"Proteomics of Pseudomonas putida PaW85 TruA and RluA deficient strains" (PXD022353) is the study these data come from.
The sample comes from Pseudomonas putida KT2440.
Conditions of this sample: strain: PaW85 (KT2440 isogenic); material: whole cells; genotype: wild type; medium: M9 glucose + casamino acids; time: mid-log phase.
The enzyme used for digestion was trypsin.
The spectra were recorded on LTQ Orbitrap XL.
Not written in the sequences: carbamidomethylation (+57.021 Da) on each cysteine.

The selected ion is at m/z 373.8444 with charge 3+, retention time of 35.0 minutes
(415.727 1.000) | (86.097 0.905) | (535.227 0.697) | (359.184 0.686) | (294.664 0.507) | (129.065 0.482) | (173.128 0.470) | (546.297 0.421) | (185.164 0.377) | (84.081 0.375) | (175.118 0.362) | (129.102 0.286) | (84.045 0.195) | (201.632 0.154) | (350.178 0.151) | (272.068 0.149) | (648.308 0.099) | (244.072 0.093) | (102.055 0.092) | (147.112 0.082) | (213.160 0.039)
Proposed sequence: ECLEADRAR (prob. 99%)
Calculated mass: 1118.5139 Da | Precursor mass error: -2.2 ppm | Explained intensity: 55% | Cleavages seen: 5 of 8 | Protein: Ribonuclease E (rne, Q88LM4) | Species: Pseudomonas putida | Order taken from the database: E1-C2, A5-D6, R7-A8
What each peak is: 84.045 immonium E-18; 86.097 immonium L/I; 102.055 a1; 175.118 y1; 201.632 y3^2+; 272.068 b2-18; 294.664 y5^2+; 350.178 y6-18^2+; 359.184 y6^2+; 415.727 y7^2+